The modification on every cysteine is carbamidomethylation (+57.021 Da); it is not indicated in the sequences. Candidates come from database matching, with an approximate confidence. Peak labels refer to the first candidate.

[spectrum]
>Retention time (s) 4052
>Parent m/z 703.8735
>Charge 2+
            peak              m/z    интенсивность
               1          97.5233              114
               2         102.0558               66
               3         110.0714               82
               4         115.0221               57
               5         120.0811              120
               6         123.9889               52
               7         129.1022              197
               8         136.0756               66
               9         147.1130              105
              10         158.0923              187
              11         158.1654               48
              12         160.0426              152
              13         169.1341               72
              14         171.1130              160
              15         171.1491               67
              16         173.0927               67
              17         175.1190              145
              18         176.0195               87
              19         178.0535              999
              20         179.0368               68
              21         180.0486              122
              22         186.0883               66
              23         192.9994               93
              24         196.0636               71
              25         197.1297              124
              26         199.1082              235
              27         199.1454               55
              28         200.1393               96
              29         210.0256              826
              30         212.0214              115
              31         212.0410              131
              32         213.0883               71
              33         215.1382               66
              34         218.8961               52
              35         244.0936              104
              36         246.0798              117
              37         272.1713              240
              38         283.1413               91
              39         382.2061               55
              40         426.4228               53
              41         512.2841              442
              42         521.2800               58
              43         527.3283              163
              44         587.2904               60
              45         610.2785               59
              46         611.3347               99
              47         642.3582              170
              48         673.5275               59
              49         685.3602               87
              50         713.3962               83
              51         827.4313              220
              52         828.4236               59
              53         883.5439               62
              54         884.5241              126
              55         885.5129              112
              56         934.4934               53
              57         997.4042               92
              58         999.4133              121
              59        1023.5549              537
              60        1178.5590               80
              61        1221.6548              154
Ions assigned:
y1+ 175.1190
y2+ 272.1713
y5+ 527.3283
y6+ 642.3582
y7+ 713.3962
y8+ 827.4313
y10+ 1023.5549
y10++ 512.2841
y12+ 1221.6548
y12++ 611.3347
b2+ 186.0883
b3+ 283.1413
a2+ 158.0923
int AN[Deamidated]G 244.0936
int PVNA 382.2061
Candidate: NAPTPVNAN[Deamidated]GVVPR
Confidence: firm
Molecular formula: C60H99N19O20
Theoretical neutral mass: 1405.7314 Da
Intensity explained: 32%
Measured neutral mass: 1405.732 Da
Order taken from the database: N1-A2, P5-V6, G10-V12

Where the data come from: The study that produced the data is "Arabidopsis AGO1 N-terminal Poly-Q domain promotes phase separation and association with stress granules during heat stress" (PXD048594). Species: Arabidopsis thaliana. Recorded for this sample: material: seedlings, GFP immunoprecipitate. The protease here was trypsin. Data were collected on Q Exactive Plus.